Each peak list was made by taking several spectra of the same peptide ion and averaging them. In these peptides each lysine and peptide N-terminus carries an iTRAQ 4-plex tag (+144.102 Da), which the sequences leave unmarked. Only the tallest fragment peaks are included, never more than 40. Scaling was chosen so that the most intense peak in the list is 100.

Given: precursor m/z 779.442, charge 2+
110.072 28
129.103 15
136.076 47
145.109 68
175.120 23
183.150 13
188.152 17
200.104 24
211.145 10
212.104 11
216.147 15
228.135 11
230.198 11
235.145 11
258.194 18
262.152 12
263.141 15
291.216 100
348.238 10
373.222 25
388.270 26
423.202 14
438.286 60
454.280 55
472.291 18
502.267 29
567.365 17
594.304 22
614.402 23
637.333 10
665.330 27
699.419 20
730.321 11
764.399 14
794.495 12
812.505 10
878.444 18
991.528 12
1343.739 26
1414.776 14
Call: LDEYVNLIYK
Match confidence: 99%
Also possible: none found
Modifications: only the fixed ones
Chemical formula: C68[13C]6H116N14[15N]2O20
Calculated mass: 1556.8694 Da
Share of listed intensity explained: 54%
Bonds covered: 9 of 9
Labelled peaks: 291.216 -> y1; 145.109 -> whole tag; 454.280 -> y2; 136.076 -> Imm-Y; 502.267 -> b3; 665.330 -> b4; 373.222 -> b2; 878.444 -> b6; 258.194 -> b1; 567.365 -> y3; 263.141 -> int. YV; 764.399 -> b5; 794.495 -> y5; 991.528 -> b7; 228.135 -> int. NL; 235.145 -> int. YV-CO; 230.198 -> a1; 637.333 -> a4

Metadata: The sample analysed here came from Plasmodium falciparum. The technique used to fragment the peptides was HCD.